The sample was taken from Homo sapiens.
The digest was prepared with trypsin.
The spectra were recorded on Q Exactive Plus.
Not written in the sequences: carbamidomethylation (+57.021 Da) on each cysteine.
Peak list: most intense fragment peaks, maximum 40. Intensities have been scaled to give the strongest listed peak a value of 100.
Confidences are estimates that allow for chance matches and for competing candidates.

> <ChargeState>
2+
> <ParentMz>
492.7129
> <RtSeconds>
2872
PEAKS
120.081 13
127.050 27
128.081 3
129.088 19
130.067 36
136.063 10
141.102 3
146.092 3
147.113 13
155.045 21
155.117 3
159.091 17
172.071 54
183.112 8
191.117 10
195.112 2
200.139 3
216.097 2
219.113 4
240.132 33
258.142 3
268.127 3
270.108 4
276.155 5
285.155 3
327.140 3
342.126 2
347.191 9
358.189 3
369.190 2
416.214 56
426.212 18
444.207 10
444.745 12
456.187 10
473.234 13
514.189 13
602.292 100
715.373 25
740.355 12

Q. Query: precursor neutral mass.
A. In daltons, 983.411, from (m/z − 1.00728) × 2.

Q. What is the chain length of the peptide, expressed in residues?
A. Its length is 8 residues.

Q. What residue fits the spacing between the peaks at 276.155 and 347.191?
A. For a gap of 71.036, the match is alanine (A), with residue mass 71.037.

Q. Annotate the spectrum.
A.
y1 +K 147.11
y2 +E 276.16
y3 +A 347.19
y4 +S(ph) 514.19
b2 +GN 172.07
b3 +I 285.16
y2-18 258.14
y4-98 416.21
y5-98 602.29
y5-17^2 342.13
y6-98 715.37
y6-98^2 358.19
b2-17 155.05
b3-17 268.13
imm. W 159.09

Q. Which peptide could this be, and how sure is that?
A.
- GNIWS(ph)AEK (confident)

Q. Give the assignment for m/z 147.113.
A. For m/z 147.113, the assignment is y1: the last residue (K), charge 1+.

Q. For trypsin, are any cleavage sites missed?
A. No, none.